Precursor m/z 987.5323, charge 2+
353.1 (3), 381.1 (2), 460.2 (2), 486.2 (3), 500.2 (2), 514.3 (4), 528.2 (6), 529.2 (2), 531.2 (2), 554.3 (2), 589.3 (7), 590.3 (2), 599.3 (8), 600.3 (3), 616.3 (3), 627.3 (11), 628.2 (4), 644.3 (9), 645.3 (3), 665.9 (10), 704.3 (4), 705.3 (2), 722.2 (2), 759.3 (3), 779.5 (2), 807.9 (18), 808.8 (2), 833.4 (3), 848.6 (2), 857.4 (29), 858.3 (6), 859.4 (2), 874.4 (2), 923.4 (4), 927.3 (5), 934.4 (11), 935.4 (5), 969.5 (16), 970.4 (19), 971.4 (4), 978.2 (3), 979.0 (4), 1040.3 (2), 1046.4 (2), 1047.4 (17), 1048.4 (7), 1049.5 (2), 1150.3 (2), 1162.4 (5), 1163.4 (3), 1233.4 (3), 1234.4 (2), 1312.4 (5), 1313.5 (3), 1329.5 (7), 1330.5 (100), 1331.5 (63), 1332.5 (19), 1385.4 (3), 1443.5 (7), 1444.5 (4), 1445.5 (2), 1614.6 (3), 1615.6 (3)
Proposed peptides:
1. LFVGNLPADITEDEFK[Label:2H(4)]R[Label:13C(6)]	99%
Modified residues: a SILAC label on K16 and a heavy SILAC label on R17; Formula: C83[13C]6H134[2H]4N22O28; Bond coverage: 13 of 16; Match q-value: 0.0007; From protein: Splicing factor, proline- and glutamine-rich (SFPQ, P23246); Position in protein: 299-315
Labelled peaks: 460.2 y3 | 514.3 b5-NH3 | 531.2 b5 | 589.3 y4 | 590.3 y4 13C | 616.3 a6 | 627.3 b6-NH3 | 628.2 b6-NH3 13C | 644.3 b6 | 645.3 b6 13C | 665.9 y11++ | 704.3 y5 | 705.3 y5 13C | 779.5 y13++ | 807.9 y14++ | 833.4 y6 | 857.4 y15++ | 927.3 b9 | 934.4 y7 | 935.4 y7 13C | 1047.4 y8 | 1048.4 y8 13C | 1162.4 y9 | 1163.4 y9 13C | 1233.4 y10 | 1234.4 y10 13C | 1312.4 y11-H2O | 1330.5 y11 | 1331.5 y11 13C | 1385.4 b13 | 1443.5 y12 | 1444.5 y12 13C | 1614.6 y14 | 1615.6 y14 13C

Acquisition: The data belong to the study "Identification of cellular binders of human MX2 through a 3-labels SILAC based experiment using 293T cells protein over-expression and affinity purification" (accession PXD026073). The sample was prepared from Homo sapiens. Recorded for this sample: strain: 293T; material: cell lysate; extract: streptavidin affinity purification. Proteins were digested with trypsin. The instrument was LTQ Orbitrap Velos. Expect fragment mass errors of up to 0.5 m/z.